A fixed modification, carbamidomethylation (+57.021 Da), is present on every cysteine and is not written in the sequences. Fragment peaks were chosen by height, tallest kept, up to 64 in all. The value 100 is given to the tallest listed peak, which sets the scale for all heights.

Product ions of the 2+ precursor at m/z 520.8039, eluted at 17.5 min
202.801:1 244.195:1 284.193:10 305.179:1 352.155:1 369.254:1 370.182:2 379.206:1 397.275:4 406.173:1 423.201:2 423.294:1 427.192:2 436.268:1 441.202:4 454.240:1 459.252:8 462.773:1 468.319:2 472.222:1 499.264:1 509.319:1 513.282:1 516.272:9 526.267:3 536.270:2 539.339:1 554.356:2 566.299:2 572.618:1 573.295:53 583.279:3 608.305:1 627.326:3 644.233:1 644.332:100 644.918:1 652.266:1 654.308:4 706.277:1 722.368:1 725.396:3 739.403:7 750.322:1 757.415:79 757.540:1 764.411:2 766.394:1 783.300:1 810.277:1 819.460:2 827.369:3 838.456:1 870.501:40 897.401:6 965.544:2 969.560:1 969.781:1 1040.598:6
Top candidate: AVLLAGGPGTGK, probability 99%
Mods: none; Elemental formula: C46H81N13O14; Precursor mass error: -9.0 ppm; Matched intensity: 81%; Cleavages seen: 8 of 11; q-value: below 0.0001; Source protein: RuvB-like helicase (PDIGIT_LOCUS1515, A0A9W4U514); Neutral mass: 1039.593 Da; Stretches of unproven order: P8-G9, T10-K12
Labelled peaks:
202.801 1 n/a
244.195 1 n/a
284.193 10 b3
305.179 1 y3
352.155 1 n/a
369.254 1 n/a
370.182 2 n/a
379.206 1 y9++
397.275 4 b4
406.173 1 n/a
423.201 2 n/a
423.294 1 n/a
427.192 2 n/a
436.268 1 n/a
441.202 4 n/a
454.240 1 n/a
459.252 8 y5
462.773 1 n/a
468.319 2 b5
472.222 1 n/a
499.264 1 n/a
509.319 1 n/a
513.282 1 n/a
516.272 9 y6
526.267 3 n/a
536.270 2 n/a
539.339 1 n/a
554.356 2 n/a
566.299 2 n/a
572.618 1 n/a
573.295 53 y7
583.279 3 n/a
608.305 1 n/a
627.326 3 n/a
644.233 1 n/a
644.332 100 y8
644.918 1 n/a
652.266 1 n/a
654.308 4 n/a
706.277 1 n/a
722.368 1 n/a
725.396 3 n/a
739.403 7 y9-H2O
750.322 1 n/a
757.415 79 y9
757.540 1 n/a
764.411 2 n/a
766.394 1 n/a
783.300 1 n/a
810.277 1 n/a
819.460 2 b10-H2O
827.369 3 n/a
838.456 1 n/a
870.501 40 y10
897.401 6 n/a
965.544 2 n/a
969.560 1 y11
969.781 1 n/a
1040.598 6 prec

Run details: The sample derives from Periconia digitata. Recorded for this sample: strain: Y3 (CNCM I-4278); material: mycelium. The proteins had been digested by trypsin. MS instrument: timsTOF Pro.